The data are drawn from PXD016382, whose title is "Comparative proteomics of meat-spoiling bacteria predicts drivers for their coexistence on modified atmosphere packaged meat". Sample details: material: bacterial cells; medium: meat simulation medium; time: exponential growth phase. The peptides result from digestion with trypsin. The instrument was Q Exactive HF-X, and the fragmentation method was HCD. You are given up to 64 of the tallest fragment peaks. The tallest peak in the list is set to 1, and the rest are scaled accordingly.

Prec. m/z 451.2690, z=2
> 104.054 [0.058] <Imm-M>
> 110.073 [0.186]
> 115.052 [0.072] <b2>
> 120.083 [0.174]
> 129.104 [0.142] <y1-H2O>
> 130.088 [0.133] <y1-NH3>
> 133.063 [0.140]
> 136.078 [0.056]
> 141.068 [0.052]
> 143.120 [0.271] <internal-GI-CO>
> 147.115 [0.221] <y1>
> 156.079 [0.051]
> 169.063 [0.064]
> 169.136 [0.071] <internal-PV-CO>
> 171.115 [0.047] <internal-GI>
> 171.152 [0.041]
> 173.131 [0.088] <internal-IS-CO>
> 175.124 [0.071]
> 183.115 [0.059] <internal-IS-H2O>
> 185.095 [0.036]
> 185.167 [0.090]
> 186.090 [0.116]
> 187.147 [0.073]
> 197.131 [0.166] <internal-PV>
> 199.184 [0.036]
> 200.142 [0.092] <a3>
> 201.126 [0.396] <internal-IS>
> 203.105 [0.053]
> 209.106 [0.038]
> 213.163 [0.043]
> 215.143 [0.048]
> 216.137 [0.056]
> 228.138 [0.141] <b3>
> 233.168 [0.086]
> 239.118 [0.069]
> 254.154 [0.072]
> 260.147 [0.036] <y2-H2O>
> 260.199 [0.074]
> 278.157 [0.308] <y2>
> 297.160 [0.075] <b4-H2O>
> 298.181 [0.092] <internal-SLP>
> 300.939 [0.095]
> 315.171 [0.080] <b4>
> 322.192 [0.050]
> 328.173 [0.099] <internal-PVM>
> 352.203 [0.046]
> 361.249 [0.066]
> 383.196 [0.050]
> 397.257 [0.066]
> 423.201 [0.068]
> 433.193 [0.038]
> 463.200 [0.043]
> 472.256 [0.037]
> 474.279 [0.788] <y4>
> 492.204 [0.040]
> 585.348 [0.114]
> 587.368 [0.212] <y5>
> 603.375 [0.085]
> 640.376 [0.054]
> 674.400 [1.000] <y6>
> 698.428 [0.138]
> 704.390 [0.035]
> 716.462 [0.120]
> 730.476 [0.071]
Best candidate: GGISLPVMK (99%)
Elemental formula: C40H72N10O11S; Calculated mass: 900.5103 Da; Precursor error: +14.6 ppm; Explained intensity: 61%